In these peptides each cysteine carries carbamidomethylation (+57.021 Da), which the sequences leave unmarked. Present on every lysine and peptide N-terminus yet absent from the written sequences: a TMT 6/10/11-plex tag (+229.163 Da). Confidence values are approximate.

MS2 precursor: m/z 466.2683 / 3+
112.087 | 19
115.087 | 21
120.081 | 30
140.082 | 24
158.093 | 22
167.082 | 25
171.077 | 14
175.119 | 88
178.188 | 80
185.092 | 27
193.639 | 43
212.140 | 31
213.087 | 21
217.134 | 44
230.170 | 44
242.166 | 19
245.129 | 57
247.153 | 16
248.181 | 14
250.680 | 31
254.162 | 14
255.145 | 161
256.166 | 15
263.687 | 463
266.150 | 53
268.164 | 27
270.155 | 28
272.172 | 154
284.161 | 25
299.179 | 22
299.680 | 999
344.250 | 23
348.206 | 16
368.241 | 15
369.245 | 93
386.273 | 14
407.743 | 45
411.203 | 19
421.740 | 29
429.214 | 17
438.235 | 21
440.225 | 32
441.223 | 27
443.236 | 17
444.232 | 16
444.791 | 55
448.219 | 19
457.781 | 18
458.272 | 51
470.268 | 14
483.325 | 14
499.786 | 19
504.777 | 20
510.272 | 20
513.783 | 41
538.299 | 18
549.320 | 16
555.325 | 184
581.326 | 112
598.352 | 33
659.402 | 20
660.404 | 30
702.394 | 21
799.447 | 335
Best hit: RPDPFPSVPR
Chance of being right: 99%
Modifications: only the fixed ones
Share of listed intensity explained: 68%
Bond coverage: 9 of 9
Protein match: ADAMTS-like protein 4 (ADAMTSL4, Q6UY14)
Species: Homo sapiens
Precursor neutral mass: 1395.783 Da
Order not fixed by the main ion series: none
Annotated peaks: 112.087 (imm. R-17) | 120.081 (imm. F) | 158.093 (y1-17) | 167.082 (int. PS-18) | 175.119 (y1) | 185.092 (int. PS) | 193.639 (b1^2) | 213.087 (int. PD) | 217.134 (int. PF-28) | 230.170 (whole tag) | 242.166 (b2^2) | 245.129 (int. PF) | 254.162 (y2-18) | 255.145 (y2-17) | 266.150 (int. PSV-18) | 272.172 (y2) | 284.161 (int. PSV) | 299.680 (b3^2) | 348.206 (b4^2) | 386.273 (b1) | 421.740 (b5^2) | 429.214 (int. PFPS) | 458.272 (y4) | 470.268 (b6^2) | 483.325 (b2) | 504.777 (b7-18^2) | 513.783 (b7^2) | 538.299 (y5-17) | 555.325 (y5) | 581.326 (b3-17) | 598.352 (b3) | 702.394 (y6) | 799.447 (y7)

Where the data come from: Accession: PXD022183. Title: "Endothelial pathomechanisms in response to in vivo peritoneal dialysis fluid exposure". The sample under study is from Homo sapiens. Peptides were generated by digestion with trypsin. The instrument in this experiment was Q Exactive; ions were fragmented by HCD.